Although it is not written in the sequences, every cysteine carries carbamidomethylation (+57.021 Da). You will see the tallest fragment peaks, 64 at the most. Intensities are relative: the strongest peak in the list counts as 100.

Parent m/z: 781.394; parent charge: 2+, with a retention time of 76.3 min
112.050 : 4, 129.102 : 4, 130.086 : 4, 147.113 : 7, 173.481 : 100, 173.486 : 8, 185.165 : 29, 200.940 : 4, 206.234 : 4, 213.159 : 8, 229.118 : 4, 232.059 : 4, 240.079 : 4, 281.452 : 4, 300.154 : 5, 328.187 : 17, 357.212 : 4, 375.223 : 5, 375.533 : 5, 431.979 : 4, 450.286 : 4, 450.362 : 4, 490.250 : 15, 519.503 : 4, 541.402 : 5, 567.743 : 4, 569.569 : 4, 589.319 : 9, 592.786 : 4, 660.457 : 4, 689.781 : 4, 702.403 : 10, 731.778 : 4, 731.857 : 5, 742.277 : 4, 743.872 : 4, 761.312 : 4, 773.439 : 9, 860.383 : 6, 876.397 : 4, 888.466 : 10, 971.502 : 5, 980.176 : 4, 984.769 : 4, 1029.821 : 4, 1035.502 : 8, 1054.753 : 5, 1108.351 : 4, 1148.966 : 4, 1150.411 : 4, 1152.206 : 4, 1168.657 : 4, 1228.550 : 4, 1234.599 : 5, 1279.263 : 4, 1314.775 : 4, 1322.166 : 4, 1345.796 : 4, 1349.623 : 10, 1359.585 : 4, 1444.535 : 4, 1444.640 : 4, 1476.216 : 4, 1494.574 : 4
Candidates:
  VLDAQM[Oxidation]DALVDEVK (99%)
Modified residues: oxidation on M6
Protein: Chloroplast triosephosphate isomerase (TIM, Q5S7Y5)
Protein's organism: Chlamydomonas reinhardtii
Assignments:
112.050 : 4 unassigned, 129.102 : 4 y1-18, 130.086 : 4 y1-17, 147.113 : 7 y1, 173.481 : 100 unassigned, 173.486 : 8 unassigned, 185.165 : 29 a2, 200.940 : 4 unassigned, 206.234 : 4 unassigned, 213.159 : 8 b2, 229.118 : 4 unassigned, 232.059 : 4 unassigned, 240.079 : 4 unassigned, 281.452 : 4 unassigned, 300.154 : 5 int LDA, 328.187 : 17 b3, 357.212 : 4 y3-18, 375.223 : 5 y3, 375.533 : 5 unassigned, 431.979 : 4 unassigned, 450.286 : 4 unassigned, 450.362 : 4 unassigned, 490.250 : 15 y4, 519.503 : 4 unassigned, 541.402 : 5 unassigned, 567.743 : 4 unassigned, 569.569 : 4 unassigned, 589.319 : 9 y5, 592.786 : 4 unassigned, 660.457 : 4 unassigned, 689.781 : 4 unassigned, 702.403 : 10 y6, 731.778 : 4 unassigned, 731.857 : 5 y13^2, 742.277 : 4 unassigned, 743.872 : 4 unassigned, 761.312 : 4 unassigned, 773.439 : 9 y7, 860.383 : 6 b8, 876.397 : 4 unassigned, 888.466 : 10 y8, 971.502 : 5 y9-64, 980.176 : 4 unassigned, 984.769 : 4 unassigned, 1029.821 : 4 unassigned, 1035.502 : 8 y9, 1054.753 : 5 unassigned, 1108.351 : 4 unassigned, 1148.966 : 4 unassigned, 1150.411 : 4 unassigned, 1152.206 : 4 unassigned, 1168.657 : 4 unassigned, 1228.550 : 4 unassigned, 1234.599 : 5 y11, 1279.263 : 4 unassigned, 1314.775 : 4 unassigned, 1322.166 : 4 unassigned, 1345.796 : 4 unassigned, 1349.623 : 10 y12, 1359.585 : 4 unassigned, 1444.535 : 4 unassigned, 1444.640 : 4 unassigned, 1476.216 : 4 unassigned, 1494.574 : 4 unassigned

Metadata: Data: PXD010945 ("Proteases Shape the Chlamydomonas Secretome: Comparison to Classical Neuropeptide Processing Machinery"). Origin (species): Chlamydomonas reinhardtii. Sample conditions: material: soluble secretome of mating gametes; extract: SDS-PAGE gel slice, tryptic digest. Proteins were proteolysed with trypsin. Instrument and fragmentation method: Orbitrap Fusion, HCD.